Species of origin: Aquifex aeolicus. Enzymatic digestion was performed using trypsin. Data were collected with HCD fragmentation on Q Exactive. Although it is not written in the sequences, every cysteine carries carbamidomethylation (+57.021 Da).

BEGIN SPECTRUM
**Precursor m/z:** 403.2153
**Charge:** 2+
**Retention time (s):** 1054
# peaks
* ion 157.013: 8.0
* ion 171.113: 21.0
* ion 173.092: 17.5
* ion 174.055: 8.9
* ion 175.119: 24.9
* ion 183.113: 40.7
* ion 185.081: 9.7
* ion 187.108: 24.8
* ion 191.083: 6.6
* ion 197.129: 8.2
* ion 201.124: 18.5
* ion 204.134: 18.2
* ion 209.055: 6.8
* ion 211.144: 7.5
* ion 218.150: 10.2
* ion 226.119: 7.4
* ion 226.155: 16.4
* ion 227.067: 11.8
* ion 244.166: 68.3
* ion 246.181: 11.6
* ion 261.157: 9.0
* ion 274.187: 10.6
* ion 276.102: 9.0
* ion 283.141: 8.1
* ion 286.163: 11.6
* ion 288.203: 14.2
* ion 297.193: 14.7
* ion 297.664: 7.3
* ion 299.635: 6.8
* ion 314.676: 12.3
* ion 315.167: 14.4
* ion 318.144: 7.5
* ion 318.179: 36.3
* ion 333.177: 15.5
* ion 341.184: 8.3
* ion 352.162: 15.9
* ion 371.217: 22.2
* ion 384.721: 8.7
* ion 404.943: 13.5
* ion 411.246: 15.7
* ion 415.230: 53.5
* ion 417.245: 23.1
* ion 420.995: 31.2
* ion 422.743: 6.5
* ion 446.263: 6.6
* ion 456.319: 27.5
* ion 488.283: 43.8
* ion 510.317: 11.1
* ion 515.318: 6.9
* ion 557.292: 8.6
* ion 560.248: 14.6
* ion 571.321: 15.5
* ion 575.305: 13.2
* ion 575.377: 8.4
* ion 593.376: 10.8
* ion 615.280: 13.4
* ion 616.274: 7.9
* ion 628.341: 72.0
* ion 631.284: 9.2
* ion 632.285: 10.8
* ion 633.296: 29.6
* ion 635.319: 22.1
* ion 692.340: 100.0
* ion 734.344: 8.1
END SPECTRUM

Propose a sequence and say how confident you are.
- IGM[+15.9949]AVGNK - 99%

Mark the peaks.
y7: 692.34
y7-CH4SO: 628.34
y5: 488.28
y3: 318.18
y4: 417.25
parent-CH4SO^2: 371.22
y6: 635.32
b2: 171.11
y6-CH4SO: 571.32
GM[+15.9949]A internal: 276.10
y2: 261.16

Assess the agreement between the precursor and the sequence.
The error is -0.4 ppm, given a calculated m/z of 403.2155.